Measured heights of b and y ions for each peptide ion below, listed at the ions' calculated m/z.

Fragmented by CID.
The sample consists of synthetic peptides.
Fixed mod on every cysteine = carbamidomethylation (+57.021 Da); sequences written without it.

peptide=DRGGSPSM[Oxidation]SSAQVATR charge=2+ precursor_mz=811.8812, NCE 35
272.135 32 [b2],
276.167 4 [y2],
329.157 14 [b3],
347.204 16 [y3],
386.178 5 [b4],
410.220 3 [y8++],
446.185 26 [b9++],
446.272 26 [y4],
473.210 21 [b5],
525.219 2 [b11++],
527.253 3 [y10++],
570.263 6 [b6],
574.331 11 [y5],
575.780 31 [y11++],
589.249 2 [b12++],
619.296 20 [y12++],
645.368 25 [y6],
647.806 29 [y13++],
657.295 16 [b7],
674.302 5 [b14++],
676.317 9 [y14++],
724.825 15 [b15++],
732.400 59 [y7],
754.368 1000 [y15++],
804.331 89 [b8],
819.432 66 [y8],
891.362 7 [b9],
966.467 15 [y9],
978.395 11 [b10],
1049.432 11 [b11],
1053.499 7 [y10],
1150.552 35 [y11],
1177.490 21 [b12],
1237.584 8 [y12],
1276.559 31 [b13],
1294.606 2 [y13],
1347.596 22 [b14],
1351.627 60 [y14],
1448.643 41 [b15]

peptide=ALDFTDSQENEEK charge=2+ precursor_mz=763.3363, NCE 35
276.155 89 [y2],
300.155 253 [b3],
405.198 94 [y3],
432.191 12 [y7++],
447.224 116 [b4],
489.704 1 [y8++],
519.241 335 [y4],
540.228 55 [y9++],
548.271 231 [b5],
613.762 119 [y10++],
648.284 365 [y5],
663.298 296 [b6],
671.276 451 [y11++],
727.818 76 [y12++],
750.330 96 [b7],
776.342 204 [y6],
863.374 594 [y7],
878.389 182 [b8],
978.401 1000 [y8],
1007.432 227 [b9],
1079.449 949 [y9],
1121.475 116 [b10],
1226.517 359 [y10],
1250.517 178 [b11],
1341.544 352 [y11],
1379.560 156 [b12],
1454.628 1 [y12]

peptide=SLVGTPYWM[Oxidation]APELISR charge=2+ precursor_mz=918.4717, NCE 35
262.151 26 [y2],
300.192 12 [b3],
357.213 9 [b4],
375.235 46 [y3],
458.261 116 [b5],
488.319 35 [y4],
555.314 5 [b6],
559.787 16 [y9++],
617.362 11 [y5],
641.318 6 [y10++],
714.414 319 [y6],
718.377 25 [b7],
768.879 241 [y13++],
785.452 255 [y7],
904.456 38 [b8],
932.487 184 [y8],
1051.492 43 [b9],
1118.566 166 [y9],
1122.529 83 [b10],
1219.582 5 [b11],
1281.630 49 [y10],
1348.624 19 [b12],
1378.682 1000 [y11],
1461.708 40 [b13],
1479.730 25 [y12],
1536.752 65 [y13],
1574.792 104 [b14],
1635.820 4 [y14],
1661.824 15 [b15]

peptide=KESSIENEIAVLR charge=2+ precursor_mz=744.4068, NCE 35
258.145 78 [b2],
288.203 117 [y2],
345.177 39 [b3],
387.271 104 [y3],
432.209 23 [b4],
458.309 274 [y4],
459.214 52 [b8++],
472.264 1 [y8++],
545.293 116 [b5],
551.275 6 [b10++],
571.393 292 [y5],
572.322 83 [y10++],
600.809 6 [b11++],
615.838 12 [y11++],
657.351 34 [b12++],
674.336 130 [b6],
680.359 29 [y12++],
700.435 210 [y6],
788.378 37 [b7],
814.478 566 [y7],
917.421 85 [b8],
943.521 1000 [y8],
1030.505 101 [b9],
1056.605 270 [y9],
1101.542 81 [b10],
1143.637 256 [y10],
1200.611 112 [b11],
1230.669 836 [y11],
1313.695 97 [b12],
1359.711 431 [y12]

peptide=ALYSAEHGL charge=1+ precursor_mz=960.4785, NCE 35
326.182 235 [y3],
348.192 7 [b3],
455.225 112 [y4],
506.261 16 [b5],
526.262 44 [y5],
613.294 197 [y6],
635.304 104 [b6],
772.362 1000 [b7],
776.357 206 [y7],
829.384 604 [b8],
889.441 4 [y8]

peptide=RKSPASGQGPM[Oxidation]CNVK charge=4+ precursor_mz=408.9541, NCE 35
147.113 107 [y1],
180.780 5 [b5+++],
235.148 17 [b4++],
246.181 41 [y2],
260.631 41 [y4++],
270.666 20 [b5++],
271.484 38 [b8+++],
285.203 62 [b2],
290.491 33 [b9+++],
314.182 73 [b6++],
322.842 172 [b10+++],
334.149 20 [y5++],
342.693 35 [b7++],
360.224 67 [y3],
371.854 305 [b11+++],
372.235 154 [b3],
382.675 1000 [y6++],
425.197 11 [b12+++],
435.233 938 [b9++],
463.212 38 [b13+++],
469.288 7 [b4],
475.215 129 [y8++],
483.759 18 [b10++],
492.903 17 [y14+++],
496.234 168 [b14+++],
503.726 21 [y9++],
520.255 925 [y4],
540.325 49 [b5],
557.277 102 [b11++],
582.760 4 [y11++],
627.357 21 [b6],
631.287 2 [y12++],
637.292 12 [b12++],
667.290 222 [y5],
684.379 14 [b7],
694.314 63 [b13++],
764.343 58 [y6],
821.364 5 [y7]

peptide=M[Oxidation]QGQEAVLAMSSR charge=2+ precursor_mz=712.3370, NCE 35
262.151 74 [y2],
276.101 129 [b2],
333.123 59 [b3],
349.183 344 [y3],
382.210 9 [y7++],
461.181 126 [b4],
480.223 624 [y4],
482.250 15 [y9++],
546.279 12 [y10++],
551.261 738 [y5],
590.224 185 [b5],
638.819 33 [y12++],
661.261 120 [b6],
664.345 1000 [y6],
760.329 287 [b7],
763.413 423 [y7],
834.450 487 [y8],
873.413 300 [b8],
944.451 271 [b9],
963.493 418 [y9],
1075.491 249 [b10],
1091.551 156 [y10],
1148.573 566 [y11],
1162.523 57 [b11],
1249.555 17 [b12],
1276.631 29 [y12]

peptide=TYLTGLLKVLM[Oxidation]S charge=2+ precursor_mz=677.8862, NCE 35
253.085 83 [y2],
265.118 80 [b2],
366.169 100 [y3],
378.202 56 [b3],
410.254 10 [y7++],
465.238 47 [y4],
479.250 58 [b4],
489.289 54 [y9++],
495.305 32 [b9++],
536.271 277 [b5],
545.831 123 [y10++],
593.333 274 [y5],
625.365 294 [b11++],
627.362 53 [y11++],
649.356 1000 [b6],
706.417 216 [y6],
762.440 127 [b7],
819.501 82 [y7],
876.522 214 [y8],
890.535 59 [b8],
977.570 182 [y9],
989.603 177 [b9],
1090.654 100 [y10],
1102.687 188 [b10],
1249.722 2 [b11],
1253.717 1 [y11]

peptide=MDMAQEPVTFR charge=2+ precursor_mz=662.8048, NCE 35
247.075 100 [b2],
310.182 5 [y5++],
322.187 81 [y2],
378.115 164 [b3],
423.235 192 [y3],
438.732 33 [y7++],
449.152 172 [b4],
474.251 17 [y8++],
522.303 30 [y4],
539.771 265 [y9++],
577.211 251 [b5],
597.285 33 [y10++],
619.356 1000 [y5],
706.253 395 [b6],
748.399 658 [y6],
803.306 12 [b7],
876.457 572 [y7],
902.375 126 [b8],
947.495 294 [y8],
1003.422 73 [b9],
1078.535 90 [y9],
1150.491 61 [b10],
1193.562 29 [y10]

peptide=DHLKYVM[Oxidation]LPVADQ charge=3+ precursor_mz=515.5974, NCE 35
147.076 25 [y1],
253.093 11 [b2],
262.103 172 [y2],
333.140 64 [y3],
366.177 10 [b3],
378.706 1 [b6++],
432.209 2 [y4],
452.223 9 [b7++],
494.272 42 [b4],
508.765 22 [b8++],
529.262 12 [y5],
557.292 29 [b9++],
590.308 1 [y10++],
606.826 782 [b10++],
642.344 771 [b11++],
642.346 771 [y6],
646.850 4 [y11++],
657.336 2 [b5],
699.858 1000 [b12++],
715.379 1 [y12++],
756.404 10 [b6],
789.381 1 [y7],
903.439 7 [b7],
1016.523 23 [b8]

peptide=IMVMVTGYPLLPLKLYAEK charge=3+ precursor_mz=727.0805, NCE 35
245.132 132 [b2],
276.155 1 [y2],
312.174 1 [y5++],
344.200 111 [b3],
347.193 4 [y3],
376.221 7 [y6++],
475.241 64 [b4],
481.289 36 [y8++],
510.256 4 [y4],
537.832 8 [y9++],
574.309 104 [b5],
594.374 3 [y10++],
623.340 6 [y5],
642.900 67 [y11++],
675.357 58 [b6],
732.378 1 [b7],
751.435 4 [y6],
752.942 302 [y13++],
778.951 1 [b14++],
803.466 1000 [y14++],
835.493 1 [b15++],
853.000 325 [y15++],
864.519 2 [y7],
895.442 19 [b8],
917.024 5 [b16++],
918.521 975 [y16++],
961.572 52 [y8],
1017.064 1 [b18++],
1033.575 103 [y18++],
1074.656 7 [y9],
1105.578 3 [b10],
1187.740 4 [y10],
1218.662 5 [b11],
1284.793 17 [y11],
1315.715 1 [b12],
1428.799 1 [b13],
1447.856 1 [y12],
1504.877 1 [y13]

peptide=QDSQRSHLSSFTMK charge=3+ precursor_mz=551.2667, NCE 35
190.104 12 [y3++],
244.093 153 [b2],
278.153 93 [y2],
307.154 19 [y5++],
308.146 42 [b5++],
331.125 78 [b3],
379.201 56 [y3],
407.212 145 [y7++],
420.191 309 [b7++],
475.742 292 [y8++],
476.733 542 [b8++],
519.258 668 [y9++],
520.249 289 [b9++],
526.269 125 [y4],
563.765 38 [b10++],
597.308 94 [y10++],
613.301 137 [y5],
615.284 108 [b5],
637.300 31 [b11++],
661.338 136 [y11++],
687.823 139 [b12++],
700.333 781 [y6],
702.317 237 [b6],
704.854 1000 [y12++],
753.344 374 [b13++],
762.367 445 [y13++],
813.417 418 [y7],
839.375 61 [b7],
950.476 6 [y8],
952.460 9 [b8],
1037.508 5 [y9],
1039.492 10 [b9]

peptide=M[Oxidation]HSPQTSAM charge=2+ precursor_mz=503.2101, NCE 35
150.058 176 [y1],
221.095 269 [y2],
235.097 355 [b4++],
285.102 289 [b2],
299.126 15 [b5++],
308.127 113 [y3],
349.650 72 [b6++],
372.134 94 [b3],
393.166 147 [b7++],
409.175 298 [y4],
428.685 1000 [b8++],
537.234 33 [y5],
597.245 295 [b5],
634.286 30 [y6],
698.293 212 [b6],
721.319 37 [y7],
785.325 344 [b7],
856.362 746 [b8],
858.377 134 [y8]